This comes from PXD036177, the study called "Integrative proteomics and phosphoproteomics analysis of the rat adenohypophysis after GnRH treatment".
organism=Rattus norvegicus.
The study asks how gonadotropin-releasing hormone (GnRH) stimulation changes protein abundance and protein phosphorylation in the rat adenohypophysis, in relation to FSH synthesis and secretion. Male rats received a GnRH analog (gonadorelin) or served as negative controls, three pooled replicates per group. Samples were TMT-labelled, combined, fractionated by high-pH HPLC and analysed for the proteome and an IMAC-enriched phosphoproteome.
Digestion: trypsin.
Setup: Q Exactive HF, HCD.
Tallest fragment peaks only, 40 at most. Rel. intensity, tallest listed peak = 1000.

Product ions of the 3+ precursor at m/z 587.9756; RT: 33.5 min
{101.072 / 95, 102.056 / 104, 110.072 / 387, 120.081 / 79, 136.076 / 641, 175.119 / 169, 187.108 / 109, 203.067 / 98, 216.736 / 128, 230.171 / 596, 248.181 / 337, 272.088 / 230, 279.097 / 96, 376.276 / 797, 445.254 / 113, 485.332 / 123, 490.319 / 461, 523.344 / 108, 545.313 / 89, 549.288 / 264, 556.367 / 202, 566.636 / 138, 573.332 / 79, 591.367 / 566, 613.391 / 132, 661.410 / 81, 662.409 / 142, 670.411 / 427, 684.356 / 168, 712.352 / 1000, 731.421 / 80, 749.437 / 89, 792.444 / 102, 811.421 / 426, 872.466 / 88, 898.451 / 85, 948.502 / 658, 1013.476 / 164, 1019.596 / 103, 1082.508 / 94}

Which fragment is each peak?
376.276,y_1+
490.319,y_2+
591.367,y_3+
662.409,y_4+
749.437,y_5+
549.288,b_3+
712.352,b_4+
811.421,b_5+
898.451,b_6+
1013.476,b_7+
731.421,y_5-H2O+
1082.508,b_8-H2O+
684.356,a_4+
187.108,int. VS
203.067,int. SD
120.081,imm(F)
136.076,imm(Y)
230.171,tag ion

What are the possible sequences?
  [TMT6plex]-FDGYVSDSATNK[TMT6plex]: confident

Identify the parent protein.
Long-chain fatty acid transport protein 1 (Slc27a1, P97849), residues 463 to 474.